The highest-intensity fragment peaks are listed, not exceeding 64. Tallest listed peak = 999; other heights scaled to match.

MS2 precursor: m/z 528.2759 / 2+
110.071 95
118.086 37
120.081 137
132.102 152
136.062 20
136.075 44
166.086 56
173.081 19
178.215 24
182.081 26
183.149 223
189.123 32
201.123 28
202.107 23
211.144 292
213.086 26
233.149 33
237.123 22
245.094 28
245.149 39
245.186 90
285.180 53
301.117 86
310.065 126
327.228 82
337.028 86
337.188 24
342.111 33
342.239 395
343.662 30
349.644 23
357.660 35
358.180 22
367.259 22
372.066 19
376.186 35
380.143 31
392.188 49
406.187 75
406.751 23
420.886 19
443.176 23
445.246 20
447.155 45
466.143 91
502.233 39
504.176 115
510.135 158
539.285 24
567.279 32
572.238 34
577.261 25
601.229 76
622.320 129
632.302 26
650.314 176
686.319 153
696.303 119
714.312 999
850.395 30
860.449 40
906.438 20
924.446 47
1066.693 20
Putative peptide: M[Oxidation]PDSGPLPLL - 99%
Mods: oxidation on M1; Elemental formula: C47H78N10O15S; Share of listed intensity explained: 59%; From protein: SHC-transforming protein 1 (SHC1, P29353); Residues: 99-108
What each peak is: y_1 132.102; int(PL-CO) 183.149; int(PL) 211.144; int(PD) 213.086; b_2 245.094; y_2 245.186; b_3-H2O 342.111; y_3 342.239; b_4 447.155; b_5 504.176; int(PDSGPL) 567.279; b_6 601.229; b_7-CH4SO 650.314; a_7 686.319; b_7-H2O 696.303; b_7 714.312; b_9-CH4SO 860.449; b_9-H2O 906.438; b_9 924.446

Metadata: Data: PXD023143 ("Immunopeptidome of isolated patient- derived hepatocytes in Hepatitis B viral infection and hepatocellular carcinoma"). organism=Homo sapiens. Sample conditions: extract: HLA-I bound peptides (immunoprecipitation). There was no protease digestion in this experiment. Which instrument and fragmentation? Orbitrap Fusion Lumos and HCD.